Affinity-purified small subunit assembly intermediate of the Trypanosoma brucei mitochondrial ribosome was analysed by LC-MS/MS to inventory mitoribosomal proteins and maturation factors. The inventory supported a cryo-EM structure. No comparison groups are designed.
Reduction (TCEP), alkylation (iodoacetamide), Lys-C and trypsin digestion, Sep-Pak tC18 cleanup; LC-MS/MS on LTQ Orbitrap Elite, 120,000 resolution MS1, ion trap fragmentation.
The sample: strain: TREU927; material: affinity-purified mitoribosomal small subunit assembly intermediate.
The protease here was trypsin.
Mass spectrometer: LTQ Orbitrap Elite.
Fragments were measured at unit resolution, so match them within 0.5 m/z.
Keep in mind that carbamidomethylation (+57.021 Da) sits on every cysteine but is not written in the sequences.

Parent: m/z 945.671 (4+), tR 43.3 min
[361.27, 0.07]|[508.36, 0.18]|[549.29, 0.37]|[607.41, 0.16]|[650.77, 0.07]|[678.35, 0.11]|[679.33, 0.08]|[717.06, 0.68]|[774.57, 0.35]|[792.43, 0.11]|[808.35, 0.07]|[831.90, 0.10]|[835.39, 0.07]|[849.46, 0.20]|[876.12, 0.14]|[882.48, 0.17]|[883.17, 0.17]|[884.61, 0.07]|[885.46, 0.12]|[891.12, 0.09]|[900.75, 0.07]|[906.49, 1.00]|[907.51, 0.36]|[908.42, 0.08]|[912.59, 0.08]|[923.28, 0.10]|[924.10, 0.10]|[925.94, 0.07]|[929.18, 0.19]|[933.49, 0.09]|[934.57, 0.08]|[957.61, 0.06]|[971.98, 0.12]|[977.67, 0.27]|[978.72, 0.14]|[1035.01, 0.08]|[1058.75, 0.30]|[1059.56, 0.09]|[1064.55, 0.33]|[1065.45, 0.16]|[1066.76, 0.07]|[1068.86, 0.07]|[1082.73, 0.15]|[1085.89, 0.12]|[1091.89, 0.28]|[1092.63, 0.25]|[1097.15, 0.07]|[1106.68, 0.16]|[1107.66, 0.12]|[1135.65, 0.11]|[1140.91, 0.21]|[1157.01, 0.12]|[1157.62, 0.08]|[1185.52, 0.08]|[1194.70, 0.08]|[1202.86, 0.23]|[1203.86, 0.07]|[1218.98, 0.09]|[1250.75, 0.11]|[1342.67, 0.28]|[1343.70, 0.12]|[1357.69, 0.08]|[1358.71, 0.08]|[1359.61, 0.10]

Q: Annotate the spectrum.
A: 361.27 y3, 508.36 y4, 607.41 y5, 678.35 y6, 792.43 y7, 849.46 y8, 906.49 y9, 977.67 y10, 1064.55 y11, 1135.65 y12, 1250.75 y13, 1082.73 y21²⁺, 1357.69 b12, 1092.63 b19²⁺, 1157.01 b20²⁺, 1185.52 b21²⁺ or y33³⁺, 907.51 y9 M+1, 978.72 y10 M+1, 1065.45 y11 M+1

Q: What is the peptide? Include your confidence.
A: LLLHTFADDESDMKDTHDVEGCDASAGGNAVFGER
Estimated probability: 99%

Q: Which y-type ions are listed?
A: y3, y4, y5, y6, y7, y8, y9, y10, y11, y12, y13 and y21.

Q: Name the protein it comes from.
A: Uncharacterized protein (Tb07.5F10.330, Q57UQ0), residues 267 to 301.

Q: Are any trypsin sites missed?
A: missed=1; after K14.